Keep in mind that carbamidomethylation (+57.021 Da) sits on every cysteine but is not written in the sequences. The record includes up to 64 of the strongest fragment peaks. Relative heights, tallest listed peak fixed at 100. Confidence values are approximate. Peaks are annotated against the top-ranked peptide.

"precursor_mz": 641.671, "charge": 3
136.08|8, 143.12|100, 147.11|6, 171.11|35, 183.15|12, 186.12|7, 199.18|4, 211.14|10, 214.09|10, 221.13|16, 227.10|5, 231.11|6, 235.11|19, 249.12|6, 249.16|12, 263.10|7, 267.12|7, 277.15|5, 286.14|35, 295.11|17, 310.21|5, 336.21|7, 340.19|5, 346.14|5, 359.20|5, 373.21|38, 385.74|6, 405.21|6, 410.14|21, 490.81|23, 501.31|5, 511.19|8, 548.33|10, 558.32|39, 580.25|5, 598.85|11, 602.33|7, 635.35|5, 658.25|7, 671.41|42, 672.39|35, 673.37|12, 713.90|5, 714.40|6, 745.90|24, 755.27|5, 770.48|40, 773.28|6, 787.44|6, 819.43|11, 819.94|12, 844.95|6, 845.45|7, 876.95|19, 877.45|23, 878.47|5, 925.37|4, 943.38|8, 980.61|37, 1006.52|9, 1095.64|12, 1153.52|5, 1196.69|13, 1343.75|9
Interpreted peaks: a2 143.12; y1 147.11; b2 171.11; internal PI-CO 183.15; internal GK 186.12; internal PI 211.14; internal FT-CO 221.13; internal PE 227.10; internal FT-H2O 231.11; internal DF-CO 235.11; internal FT 249.12; internal DF 263.10; internal FM(ox)-CO 267.12; b3 286.14; internal FM(ox) 295.11; internal PIV 310.21; y6++ 336.21; y3 373.21; y7++ 385.74; internal DFM(ox) 410.14; y9++ 490.81; y4 501.31; internal M(ox)FTD 511.19; y10++ 548.33; y5 558.32; b5 580.25; y11++ 598.85; y6 671.41; y12++ 672.39; y13-CH4SO++ 713.90; y13-CH4SO++ iso1 714.40; y13++ 745.90; y7 770.48; y14-CH4SO++ 787.44; y14++ 819.43; y14++ iso1 819.94; y15-CH4SO++ 844.95; y15-CH4SO++ iso1 845.45; y15++ 876.95; y15++ iso1 877.45; b8-H2O 925.37; b8 943.38; y9 980.61; y10 1095.64; b10 1153.52; y11 1196.69; y12 1343.75
Candidate: GIDFM(ox)FTDPIVLGKPEK (confidence 99%)
Modifications: oxidation on M5
Protein match: Uncharacterized protein (WBGene00104946, A0A8R1YFW3)
Location: 3604-3620
Measured neutral mass: 1921.991 Da

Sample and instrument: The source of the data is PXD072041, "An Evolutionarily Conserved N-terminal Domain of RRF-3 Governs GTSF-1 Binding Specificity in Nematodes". Species listed for the study: Caenorhabditis briggsae and Pristionchus pacificus. Sample conditions: material: whole animals (gravid adults); genotype: wild type; treatment: IgG control (rabbit IgG); time: adult; extract: immunoprecipitation. Cleavage enzyme: trypsin. MS instrument: Q Exactive Plus | fragmentation: HCD.